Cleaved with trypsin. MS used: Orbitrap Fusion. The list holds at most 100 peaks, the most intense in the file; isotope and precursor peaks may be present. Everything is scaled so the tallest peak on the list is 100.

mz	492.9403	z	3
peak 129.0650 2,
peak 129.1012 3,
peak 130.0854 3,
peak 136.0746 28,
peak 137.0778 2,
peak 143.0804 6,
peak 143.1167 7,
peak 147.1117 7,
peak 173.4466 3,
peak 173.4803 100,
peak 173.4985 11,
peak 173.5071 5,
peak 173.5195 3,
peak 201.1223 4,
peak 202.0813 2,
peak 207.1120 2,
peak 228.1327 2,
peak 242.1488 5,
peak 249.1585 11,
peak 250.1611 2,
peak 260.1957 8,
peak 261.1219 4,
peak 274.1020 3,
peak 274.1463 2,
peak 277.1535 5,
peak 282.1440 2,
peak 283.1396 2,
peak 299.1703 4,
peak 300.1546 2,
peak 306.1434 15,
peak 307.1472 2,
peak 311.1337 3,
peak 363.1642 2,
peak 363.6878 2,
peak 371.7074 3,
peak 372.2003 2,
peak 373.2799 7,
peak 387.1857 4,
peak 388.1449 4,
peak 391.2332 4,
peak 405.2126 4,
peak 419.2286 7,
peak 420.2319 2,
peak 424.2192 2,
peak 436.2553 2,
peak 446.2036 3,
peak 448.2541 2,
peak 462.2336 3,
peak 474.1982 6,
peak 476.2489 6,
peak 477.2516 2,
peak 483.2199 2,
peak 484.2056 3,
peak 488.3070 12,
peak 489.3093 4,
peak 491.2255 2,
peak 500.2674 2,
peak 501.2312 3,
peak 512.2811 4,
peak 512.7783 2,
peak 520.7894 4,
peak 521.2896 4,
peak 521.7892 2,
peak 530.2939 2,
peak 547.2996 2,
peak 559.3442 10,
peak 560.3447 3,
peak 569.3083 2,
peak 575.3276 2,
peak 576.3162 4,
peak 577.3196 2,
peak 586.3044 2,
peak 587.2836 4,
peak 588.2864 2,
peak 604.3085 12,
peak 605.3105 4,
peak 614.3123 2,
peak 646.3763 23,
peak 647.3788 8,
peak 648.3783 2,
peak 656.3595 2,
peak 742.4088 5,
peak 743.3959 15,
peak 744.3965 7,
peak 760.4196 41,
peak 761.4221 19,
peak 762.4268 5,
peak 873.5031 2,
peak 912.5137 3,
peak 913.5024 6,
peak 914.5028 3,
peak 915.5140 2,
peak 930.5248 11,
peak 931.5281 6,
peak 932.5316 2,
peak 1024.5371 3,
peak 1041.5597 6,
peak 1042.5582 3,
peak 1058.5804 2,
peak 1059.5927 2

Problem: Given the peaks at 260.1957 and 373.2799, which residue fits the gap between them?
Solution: It works out to 113.0842, which fits leucine or isoleucine (L/I) (residue mass 113.0841).

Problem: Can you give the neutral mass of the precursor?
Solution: The neutral mass is 1475.799 Da, from (m/z − 1.00728) × 3.

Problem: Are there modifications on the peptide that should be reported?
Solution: Negative.

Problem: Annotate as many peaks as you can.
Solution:
- y1 +K, 147.1117
- y2 +L, 260.1957
- y3 +L, 373.2799
- y4 +D, 488.3070
- y5 +A, 559.3442
- y6 +S, 646.3763
- y7 +N, 760.4196
- y8 +L, 873.5031
- y9 +G, 930.5248
- y10 +Q, 1058.5804
- b2 +AA, 143.0804
- b3 +Y, 306.1434
- b4 +L, 419.2286
- b6 +QG, 604.3085
- y1-H2O, 129.1012
- y1-NH3, 130.0854
- y7-H2O, 742.4088
- y7-NH3, 743.3959
- y7-H2O++, 371.7074
- y7-NH3++, 372.2003
- y9-H2O, 912.5137
- y9-NH3, 913.5024
- y10-NH3, 1041.5597
- y10-H2O++, 520.7894
- b6-NH3, 587.2836
- a4, 391.2332
- a6, 576.3162
- internal NS, 202.0813
- internal LN, 228.1327
- internal LQ, 242.1488
- internal YL-CO, 249.1585
- internal SAD, 274.1020
- internal YL, 277.1535
- internal LQG, 299.1703
- internal ADL, 300.1546
- internal SADL, 387.1857
- internal NSAD, 388.1449
- internal YLQ, 405.2126
- internal YLQG, 462.2336
- internal AYLQ, 476.2489
- imm(Y), 136.0746
- imm(Y) M+1, 137.0778
- internal YL-CO M+1, 250.1611
- b3 M+1, 307.1472
- b4 M+1, 420.2319
- internal AYLQ M+1, 477.2516
- y4 M+1, 489.3093
- y10-H2O++ M+1, 521.2896
- y10-H2O++ M+2, 521.7892
- y5 M+1, 560.3447
- a6 M+1, 577.3196
- b6-NH3 M+1, 588.2864
- b6 M+1, 605.3105
- y6 M+1, 647.3788
- y6 M+2, 648.3783
- y7-NH3 M+1, 744.3965
- y7 M+1, 761.4221
- y7 M+2, 762.4268
- y9-NH3 M+1, 914.5028
- y9-NH3 M+2, 915.5140
- y9 M+1, 931.5281
- y9 M+2, 932.5316
- y10-NH3 M+1, 1042.5582
- y10 M+1, 1059.5927

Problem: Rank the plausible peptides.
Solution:
#1 AAYLQGLNSADLLK (prob. 0.99)

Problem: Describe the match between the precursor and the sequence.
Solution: m/z calculated: 492.9401. Resulting error: +0.5 ppm.

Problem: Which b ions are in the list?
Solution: b2, b3, b4 and b6.